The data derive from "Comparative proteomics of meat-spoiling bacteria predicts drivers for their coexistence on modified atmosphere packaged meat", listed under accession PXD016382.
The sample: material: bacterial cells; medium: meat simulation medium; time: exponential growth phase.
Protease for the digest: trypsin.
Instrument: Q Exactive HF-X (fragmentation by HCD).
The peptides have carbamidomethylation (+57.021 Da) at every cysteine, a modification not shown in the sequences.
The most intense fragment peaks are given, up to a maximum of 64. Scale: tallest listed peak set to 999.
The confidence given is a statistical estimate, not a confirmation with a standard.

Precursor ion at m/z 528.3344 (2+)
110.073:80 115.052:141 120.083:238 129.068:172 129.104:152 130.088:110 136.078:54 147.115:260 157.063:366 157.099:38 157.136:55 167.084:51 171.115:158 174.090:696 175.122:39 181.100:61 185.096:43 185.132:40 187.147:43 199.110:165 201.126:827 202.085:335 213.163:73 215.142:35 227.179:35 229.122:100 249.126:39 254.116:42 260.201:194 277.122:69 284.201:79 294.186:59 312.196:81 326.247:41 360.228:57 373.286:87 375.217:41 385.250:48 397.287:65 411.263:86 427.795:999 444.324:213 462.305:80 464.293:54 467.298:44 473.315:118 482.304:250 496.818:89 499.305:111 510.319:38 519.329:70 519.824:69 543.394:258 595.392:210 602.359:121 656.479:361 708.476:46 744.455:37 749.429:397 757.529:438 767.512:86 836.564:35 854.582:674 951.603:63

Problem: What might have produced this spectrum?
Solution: NSPTLVAILK - very high

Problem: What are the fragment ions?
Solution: 147.115 y1 | 260.201 y2 | 373.286 y3 | 444.324 y4 | 543.394 y5 | 656.479 y6 | 757.529 y7 | 854.582 y8 | 427.795 y8^2+ | 202.085 b2 | 129.104 y1-H2O | 130.088 y1-NH3 | 836.564 y8-H2O | 462.305 y9-H2O^2+ | 174.090 a2 | 519.329 p-H2O^2+ | 519.824 p-NH3^2+ | 157.099 int. SP-CO | 157.136 int. AI-CO | 167.084 int. SP-H2O | 171.115 int. VA | 181.100 int. PT-H2O | 185.096 int. SP | 185.132 int. AI | 187.147 int. TL-CO | 199.110 int. PT | 213.163 int. LV | 215.142 int. TL | 227.179 int. IL | 284.201 int. LVA | 294.186 int. PTL-H2O | 312.196 int. PTL | 385.250 int. TLVA | 397.287 int. LVAI | 411.263 int. PTLV | 482.304 int. PTLVA | 595.392 int. PTLVAI

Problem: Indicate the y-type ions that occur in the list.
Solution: y1, y2, y3, y4, y5, y6, y7 and y8.

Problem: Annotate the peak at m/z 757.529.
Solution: For m/z 757.529, the assignment is y7: the last 7 residues (TLVAILK), charge 1+.

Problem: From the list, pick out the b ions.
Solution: b2.

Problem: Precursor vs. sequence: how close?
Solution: Error +14.8 ppm vs. calculated m/z 528.3266.